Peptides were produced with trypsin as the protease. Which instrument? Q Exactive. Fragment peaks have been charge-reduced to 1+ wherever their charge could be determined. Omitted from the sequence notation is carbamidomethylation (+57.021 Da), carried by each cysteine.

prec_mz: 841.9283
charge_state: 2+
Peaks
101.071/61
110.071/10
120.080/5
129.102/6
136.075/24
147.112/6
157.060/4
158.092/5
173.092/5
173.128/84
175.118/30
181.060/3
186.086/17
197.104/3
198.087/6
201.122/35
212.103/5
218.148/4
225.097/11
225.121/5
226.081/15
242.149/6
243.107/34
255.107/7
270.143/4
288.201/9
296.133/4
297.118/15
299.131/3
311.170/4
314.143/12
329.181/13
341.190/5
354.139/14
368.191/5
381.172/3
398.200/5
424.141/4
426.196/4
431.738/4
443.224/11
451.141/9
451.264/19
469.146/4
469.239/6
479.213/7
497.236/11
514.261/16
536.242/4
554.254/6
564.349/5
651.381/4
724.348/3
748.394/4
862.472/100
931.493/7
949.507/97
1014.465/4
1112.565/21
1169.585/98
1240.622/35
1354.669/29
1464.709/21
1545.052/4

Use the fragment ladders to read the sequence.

The neutral mass is 1681.842 Da for the 2+ precursor at m/z 841.9283.

Beginning at water plus a proton (19.018), read the y ions from the C-terminus:
y1 175.118: +156.100 = R
y2 288.201: +113.083 = L/I
y3 451.264: +163.063 = Y
y4 564.349: +113.085 = L/I
y5 651.381: +87.032 = S
y7 862.472: +211.091 = maybe N + P; order not shown
y8 949.507: +87.035 = S
y9 1112.565: +163.058 = Y
y10 1169.585: +57.020 = G
y11 1240.622: +71.037 = A
y12 1354.669: +114.047 = N
MH+ minus the last y ion: 328.18 = an unresolved gap

b ions in order from the N-terminus, measured from a proton (1.007):
b2 201.122: +200.115 = maybe L/I + S, or T + V; order not shown
b3 329.181: +128.059 = Q
b4 443.224: +114.043 = N
b5 514.261: +71.037 = A

Partial sequence: [gap 200.115]QNAGYS[gap 211.091]SLYLR. I and L are not distinguished.

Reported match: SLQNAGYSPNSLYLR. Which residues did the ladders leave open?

200.115 = SL (calculated 200.116)
211.091 = PN (calculated 211.096)
The peptide's calculated mass is 1681.842 Da.

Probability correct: 0.99
Annotation:
101.07 imm Q
136.08 imm Y
158.09 y(1)-NH3
173.13 a(2)
175.12 y(1)
186.09 int(NA)
201.12 b(2)
212.10 int(PN)
242.15 int(LQ)
243.11 int(QN)
288.20 y(2)
299.13 int(SPN)
311.17 b(3)-H2O
314.14 int(QNA)
329.18 b(3)
426.20 b(4)-NH3
431.74 y(7)^2
443.22 b(4)
451.26 y(3)
497.24 b(5)-NH3
514.26 b(5)
554.25 b(6)-NH3
564.35 y(4)
651.38 y(5)
748.39 y(6)-NH3
862.47 y(7)
931.49 y(8)-H2O
949.51 y(8)
1014.47 b(10)-H2O
1112.57 y(9)
1169.59 y(10)
1240.62 y(11)
1354.67 y(12)
1464.71 y(13)-H2O